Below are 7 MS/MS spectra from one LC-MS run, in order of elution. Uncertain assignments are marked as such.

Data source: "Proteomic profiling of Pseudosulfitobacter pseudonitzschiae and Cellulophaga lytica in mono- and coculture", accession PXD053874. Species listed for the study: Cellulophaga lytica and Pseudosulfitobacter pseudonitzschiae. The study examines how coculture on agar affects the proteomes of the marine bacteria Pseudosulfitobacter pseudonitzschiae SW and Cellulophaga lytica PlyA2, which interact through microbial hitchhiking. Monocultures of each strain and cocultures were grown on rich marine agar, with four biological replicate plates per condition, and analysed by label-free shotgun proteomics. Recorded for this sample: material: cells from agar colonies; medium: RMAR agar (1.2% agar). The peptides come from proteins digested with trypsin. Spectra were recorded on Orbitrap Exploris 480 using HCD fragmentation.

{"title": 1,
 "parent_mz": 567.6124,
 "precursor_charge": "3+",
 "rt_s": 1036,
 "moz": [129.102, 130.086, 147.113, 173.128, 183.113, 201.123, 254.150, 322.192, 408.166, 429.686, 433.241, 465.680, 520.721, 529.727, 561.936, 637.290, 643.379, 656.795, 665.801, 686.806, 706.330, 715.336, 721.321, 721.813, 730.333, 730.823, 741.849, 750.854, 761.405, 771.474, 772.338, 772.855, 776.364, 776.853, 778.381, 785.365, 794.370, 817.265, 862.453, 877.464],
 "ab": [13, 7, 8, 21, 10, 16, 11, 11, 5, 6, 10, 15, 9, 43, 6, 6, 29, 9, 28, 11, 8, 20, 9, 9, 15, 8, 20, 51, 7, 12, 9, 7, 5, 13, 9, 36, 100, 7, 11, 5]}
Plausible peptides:
- LSAVGYGEDKPIATNK with a calcium ion in place of two protons (+37.947 Da); the site is not settled [90%]
Precursor neutral mass: 1699.815 Da
Identified fragments:
129.102  y1-H2O+
130.086  y1-NH3+
147.113  y1+
173.128  a2+
183.113  b2-H2O+
201.123  b2+
254.150  b3-H2O+
322.192  y6++
433.241  y4+
520.721  b10-H2O++
529.727  b10++
561.936  precursor-NH3+++
637.290  y11++
643.379  y6+
656.795  y12-H2O++
665.801  y12++
706.330  y13-H2O++
715.336  y13++
741.849  y14-H2O++
750.854  y14++
771.474  y7+
785.365  y15-H2O++
794.370  y15++

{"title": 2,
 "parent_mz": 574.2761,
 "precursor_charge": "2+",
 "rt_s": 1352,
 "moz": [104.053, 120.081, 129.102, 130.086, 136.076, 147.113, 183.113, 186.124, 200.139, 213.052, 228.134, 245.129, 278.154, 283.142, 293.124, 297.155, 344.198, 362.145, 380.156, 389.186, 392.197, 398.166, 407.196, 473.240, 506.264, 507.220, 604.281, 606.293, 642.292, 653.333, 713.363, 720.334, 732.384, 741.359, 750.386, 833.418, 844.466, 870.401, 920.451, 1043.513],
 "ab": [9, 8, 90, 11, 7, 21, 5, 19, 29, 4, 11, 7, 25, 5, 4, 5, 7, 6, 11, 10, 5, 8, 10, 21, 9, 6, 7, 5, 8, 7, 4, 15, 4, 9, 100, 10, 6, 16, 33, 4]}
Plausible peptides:
- DN[-17.0265]GKPFVEMK [75%]
Precursor neutral mass: 1146.538 Da
Identified fragments:
104.053  M immonium
120.081  F immonium
129.102  y1-H2O+
130.086  y1-NH3+
147.113  y1+
186.124  internal-GK
213.052  b2+
245.129  internal-PF
278.154  y2+
283.142  internal-N[-17.0265]GK
344.198  internal-PFV
380.156  b4-H2O+
389.186  y3-H2O+
398.166  b4+
407.196  y3+
473.240  internal-PFVE
506.264  y4+
604.281  internal-PFVEM
642.292  b6+
653.333  y5+
713.363  a7+
741.359  b7+
750.386  y6+
870.401  b8+

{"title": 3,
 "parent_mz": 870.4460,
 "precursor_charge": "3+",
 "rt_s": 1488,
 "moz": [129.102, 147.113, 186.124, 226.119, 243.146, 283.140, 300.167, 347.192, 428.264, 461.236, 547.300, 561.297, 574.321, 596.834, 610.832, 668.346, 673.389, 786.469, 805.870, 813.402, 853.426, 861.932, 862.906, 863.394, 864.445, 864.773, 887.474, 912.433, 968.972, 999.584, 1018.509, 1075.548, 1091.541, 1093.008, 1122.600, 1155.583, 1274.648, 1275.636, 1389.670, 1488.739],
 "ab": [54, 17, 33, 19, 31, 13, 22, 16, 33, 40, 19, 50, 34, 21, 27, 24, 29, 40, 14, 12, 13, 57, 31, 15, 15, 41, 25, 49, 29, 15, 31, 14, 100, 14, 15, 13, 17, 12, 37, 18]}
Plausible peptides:
- GKNKPNFTPHVDCGDNVIVINAEK [90%]
Precursor neutral mass: 2608.316 Da
Identified fragments:
129.102  y1-H2O+
147.113  y1+
186.124  b2+
243.146  internal-KN
283.140  b3-NH3+
300.167  b3+
347.192  y3+
428.264  b4+
461.236  y4+
561.297  b10++
574.321  y5+
610.832  b11++
668.346  b12++
673.389  y6+
786.469  y7+
805.870  b15++
813.402  y15++
861.932  y16++
864.445  precursor-H2O+++
864.773  precursor-NH3+++
887.474  b8+
912.433  b17++
968.972  b18++
999.584  y9+
1018.509  b19++
1091.541  y20++
1155.583  y21++
1274.648  y12+
1389.670  y13+
1488.739  y14+

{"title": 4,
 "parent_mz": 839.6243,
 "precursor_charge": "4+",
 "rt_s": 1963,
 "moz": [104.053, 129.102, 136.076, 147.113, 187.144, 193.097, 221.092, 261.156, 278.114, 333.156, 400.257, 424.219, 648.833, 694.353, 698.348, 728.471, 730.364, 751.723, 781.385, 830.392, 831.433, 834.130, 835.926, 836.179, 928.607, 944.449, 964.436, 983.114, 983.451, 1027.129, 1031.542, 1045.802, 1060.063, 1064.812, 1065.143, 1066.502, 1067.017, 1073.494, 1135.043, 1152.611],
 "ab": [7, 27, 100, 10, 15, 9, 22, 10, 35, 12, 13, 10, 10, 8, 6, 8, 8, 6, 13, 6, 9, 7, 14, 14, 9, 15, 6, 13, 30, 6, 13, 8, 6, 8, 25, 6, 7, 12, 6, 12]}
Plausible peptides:
- YGGMGDDDIYHFEGAKPVNCLEYSGNVYNK [90%]
Precursor neutral mass: 3354.468 Da
Identified fragments:
104.053  M immonium
129.102  y1-H2O+
136.076  Y immonium
147.113  y1+
193.097  a2+
221.092  b2+
261.156  y2+
278.114  b3+
424.219  y3+
694.353  y6+
781.385  y7+
944.449  y8+
983.114  y26+++
983.451  y26+++ isotope
1045.802  y28+++
1064.812  y29+++
1065.143  y29+++ isotope
1066.502  y19++
1073.494  y9+
1135.043  y20++

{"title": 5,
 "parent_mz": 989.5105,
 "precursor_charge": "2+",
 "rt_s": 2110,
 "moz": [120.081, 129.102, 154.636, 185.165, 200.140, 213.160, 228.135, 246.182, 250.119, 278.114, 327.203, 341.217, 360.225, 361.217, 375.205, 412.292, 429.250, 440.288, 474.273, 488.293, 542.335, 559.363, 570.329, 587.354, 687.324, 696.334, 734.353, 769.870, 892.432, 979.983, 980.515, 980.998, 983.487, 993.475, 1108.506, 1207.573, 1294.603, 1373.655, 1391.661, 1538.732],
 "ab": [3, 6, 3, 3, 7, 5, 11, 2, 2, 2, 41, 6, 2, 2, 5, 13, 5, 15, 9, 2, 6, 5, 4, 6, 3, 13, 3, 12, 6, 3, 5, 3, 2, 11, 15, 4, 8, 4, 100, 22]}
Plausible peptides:
- VLNIFPSVDTGTC[+71.0371]AQSVR [90%]
Precursor neutral mass: 1977.006 Da
Identified fragments:
120.081  F immonium
185.165  a2+
200.140  internal-LN-CO
213.160  b2+
228.135  internal-LN
327.203  b3+
341.217  internal-LNI
361.217  y3+
375.205  internal-NIF
412.292  a4+
440.288  b4+
559.363  a5+
570.329  b5-NH3+
587.354  b5+
687.324  y13-H2O++
696.334  y13++
734.353  y6+
769.870  y14++
892.432  y8+
980.998  precursor-NH3++
993.475  y9+
1108.506  y10+
1207.573  y11+
1294.603  y12+
1373.655  y13-H2O+
1391.661  y13+
1538.732  y14+

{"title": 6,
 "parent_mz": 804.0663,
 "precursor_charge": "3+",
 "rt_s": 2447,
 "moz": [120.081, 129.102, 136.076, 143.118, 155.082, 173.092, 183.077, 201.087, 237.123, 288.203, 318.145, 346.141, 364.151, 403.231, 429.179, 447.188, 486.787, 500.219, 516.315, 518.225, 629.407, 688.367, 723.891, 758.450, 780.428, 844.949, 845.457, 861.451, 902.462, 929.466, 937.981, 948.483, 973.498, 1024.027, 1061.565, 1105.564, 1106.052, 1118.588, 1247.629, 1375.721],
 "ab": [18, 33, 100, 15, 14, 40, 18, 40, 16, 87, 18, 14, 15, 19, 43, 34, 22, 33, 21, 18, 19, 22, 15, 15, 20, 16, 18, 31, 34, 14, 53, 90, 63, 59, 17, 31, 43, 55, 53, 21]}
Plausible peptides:
- EAYTAADELAKEGISCEIIDLR [90%]
Precursor neutral mass: 2409.177 Da
Identified fragments:
136.076  Y immonium
173.092  a2+
183.077  b2-H2O+
201.087  b2+
288.203  y2+
346.141  b3-H2O+
364.151  b3+
403.231  y3+
447.188  b4-H2O+
516.315  y4+
518.225  b5-H2O+
688.367  y12++
723.891  y13++
780.428  y14++
844.949  y15++
845.457  y15++ isotope
861.451  y7+
902.462  y16++
929.466  y17-NH3++
937.981  y17++
948.483  y8+
973.498  y18++
1024.027  y19++
1061.565  y9+
1105.564  y20++
1118.588  y10+
1247.629  y11+
1375.721  y12+

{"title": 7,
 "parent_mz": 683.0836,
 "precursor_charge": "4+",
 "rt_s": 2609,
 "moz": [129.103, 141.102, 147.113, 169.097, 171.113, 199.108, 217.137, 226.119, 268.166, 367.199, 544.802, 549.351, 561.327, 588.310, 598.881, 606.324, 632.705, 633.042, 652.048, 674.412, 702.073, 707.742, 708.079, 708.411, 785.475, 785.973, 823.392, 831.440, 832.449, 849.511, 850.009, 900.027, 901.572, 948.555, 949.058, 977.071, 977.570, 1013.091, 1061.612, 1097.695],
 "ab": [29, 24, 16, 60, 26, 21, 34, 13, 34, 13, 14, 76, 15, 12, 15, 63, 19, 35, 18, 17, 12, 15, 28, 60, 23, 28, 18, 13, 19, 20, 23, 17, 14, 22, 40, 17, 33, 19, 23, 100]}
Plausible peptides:
- MLQMLGDSKEDADQAAVTILALETK and a calcium ion in place of two protons (+37.947 Da), position not fixed by the fragments [40%]
Precursor neutral mass: 2728.305 Da
Identified fragments:
129.103  y1-H2O+
147.113  y1+
217.137  a2+
561.327  y5+
674.412  y6+